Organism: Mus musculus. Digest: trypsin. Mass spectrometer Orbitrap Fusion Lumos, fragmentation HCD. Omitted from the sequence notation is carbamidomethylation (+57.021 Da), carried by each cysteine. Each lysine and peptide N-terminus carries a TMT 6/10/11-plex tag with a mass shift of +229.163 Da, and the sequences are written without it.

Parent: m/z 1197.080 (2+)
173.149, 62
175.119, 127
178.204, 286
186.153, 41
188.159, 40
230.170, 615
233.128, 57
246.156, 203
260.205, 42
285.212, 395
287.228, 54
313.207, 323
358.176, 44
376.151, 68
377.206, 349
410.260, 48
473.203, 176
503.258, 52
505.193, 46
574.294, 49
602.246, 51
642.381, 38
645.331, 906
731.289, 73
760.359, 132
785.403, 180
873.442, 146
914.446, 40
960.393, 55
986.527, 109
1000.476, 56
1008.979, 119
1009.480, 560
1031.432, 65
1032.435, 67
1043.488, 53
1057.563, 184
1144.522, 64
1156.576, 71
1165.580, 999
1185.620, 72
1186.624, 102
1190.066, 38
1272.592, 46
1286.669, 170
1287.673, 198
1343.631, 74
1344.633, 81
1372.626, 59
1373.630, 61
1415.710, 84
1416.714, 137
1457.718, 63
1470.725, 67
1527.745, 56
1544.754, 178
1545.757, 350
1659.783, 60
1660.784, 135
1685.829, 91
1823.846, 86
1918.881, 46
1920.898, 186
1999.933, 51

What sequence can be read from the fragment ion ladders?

The uncharged mass of the precursor at m/z 1197.080 (2+) is 2392.145 Da.

y ions in order from the C-terminus, measured from water plus a proton (19.018):
y1 175.119: +156.101 = R
y2 246.156: +71.037 = A
y4 503.258: +257.102 = possibly A + W, or C(+57.02) + P, or E + Q (order not shown)
y5 574.294: +71.036 = A
y6 645.331: +71.037 = A
y7 760.359: +115.028 = D
y8 873.442: +113.083 = L/I
y9 986.527: +113.085 = L/I
y10 1057.563: +71.036 = A
y11 1185.620: +128.057 = Q
y12 1286.669: +101.049 = T
y13 1415.710: +129.041 = E
y14 1544.754: +129.044 = E
y15 1659.783: +115.029 = D
Final y -> MH+: 733.37 = unidentified residues

Putting the steps together: {733.37}DEETQALLDAA{257.102}AR. This is not a full sequence. Mass does not tell L from I, so L stands for either.

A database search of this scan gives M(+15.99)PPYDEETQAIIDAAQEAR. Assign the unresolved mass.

(+229.16)-M(+15.99)PPY weighs 733.367, for the gap of 733.37.
QE weighs 257.101, for the gap of 257.102.
Whole peptide: calculated 2392.142 Da, measured 2392.145.

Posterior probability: 99%
Interpreted peaks: 175.119 y1, 246.156 y2, 503.258 y4, 574.294 y5, 645.331 y6, 760.359 y7, 873.442 y8, 986.527 y9, 1057.563 y10, 1185.620 y11, 1286.669 y12, 1415.710 y13, 1544.754 y14, 1659.783 y15, 1008.979 y18++, 377.206 b1, 358.176 y3-NH3, 1999.933 y18-NH3, 410.260 b2-CH4SO, 785.403 b5-CH4SO, 914.446 b6-CH4SO, 1043.488 b7-CH4SO, 1272.592 b9-CH4SO, 1343.631 b10-CH4SO, 376.151 int PYD, 473.203 int PPYD, 505.193 int PYDE, 602.246 int PPYDE, 731.289 int PPYDEE, 230.170 intact tag, 1186.624 y11 13C, 1287.673 y12 13C, 1344.633 b10-CH4SO 13C, 1416.714 y13 13C